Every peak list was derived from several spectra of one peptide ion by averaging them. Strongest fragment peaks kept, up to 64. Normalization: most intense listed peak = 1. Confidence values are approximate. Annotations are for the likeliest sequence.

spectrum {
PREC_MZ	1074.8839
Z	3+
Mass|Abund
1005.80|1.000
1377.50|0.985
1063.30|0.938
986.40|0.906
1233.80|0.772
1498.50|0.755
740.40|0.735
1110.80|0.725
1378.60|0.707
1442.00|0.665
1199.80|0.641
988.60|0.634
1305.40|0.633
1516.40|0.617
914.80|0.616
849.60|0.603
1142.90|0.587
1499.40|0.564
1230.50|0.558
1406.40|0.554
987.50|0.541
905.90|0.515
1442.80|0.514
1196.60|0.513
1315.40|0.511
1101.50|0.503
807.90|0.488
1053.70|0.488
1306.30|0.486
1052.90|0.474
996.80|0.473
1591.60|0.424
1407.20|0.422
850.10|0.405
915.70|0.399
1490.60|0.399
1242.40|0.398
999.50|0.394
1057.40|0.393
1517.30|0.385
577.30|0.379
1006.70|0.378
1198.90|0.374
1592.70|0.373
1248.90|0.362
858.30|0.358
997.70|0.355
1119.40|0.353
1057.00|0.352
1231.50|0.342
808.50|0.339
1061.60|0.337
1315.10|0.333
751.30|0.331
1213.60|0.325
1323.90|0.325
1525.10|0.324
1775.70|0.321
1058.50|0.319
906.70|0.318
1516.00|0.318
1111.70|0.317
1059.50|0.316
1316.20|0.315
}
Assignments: 577.30 y4 | 740.40 y5 +Y | 986.40 y7 +FV | 1101.50 y8 +D | 1230.50 y9 +E | 1377.50 y10 +F | 1490.60 y11 +L | 1591.60 y12 +T | 1775.70 y14 +AL | 1005.80 y16++ +PH | 1142.90 y18++ +HH | 1198.90 y19++ +L | 1248.90 y20++ +V | 1305.40 y21++ +L | 1406.40 y23++ +SD | 1442.00 y24++ +A | 1498.50 y25++ +I | 1213.60 b11 | 1061.60 b19++ | 1119.40 b20++ +D | 1242.40 b22++ +FV | 1323.90 b23++ +Y | 1525.10 b26++ +WTD | 987.50 y7 iso1 | 1231.50 y9 iso1 | 1378.60 y10 iso1 | 1592.70 y12 iso1
Putative peptide: QVIASDLVLHHPHALTLFEDFVYWTDR (0.99)
PTMs: none
Molecular formula: C151H220N38O41
Calculated monoisotopic mass: 3221.6298 Da
Matched intensity: 45%
Backbone bonds with an ion: 18 of 26
Protein match: Low-density lipoprotein receptor-related protein 2 (Lrp2, P98158)

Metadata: Species of origin: Rattus norvegicus. Fragmented using CID. Fragments were measured at unit resolution, so match them within 0.5 m/z.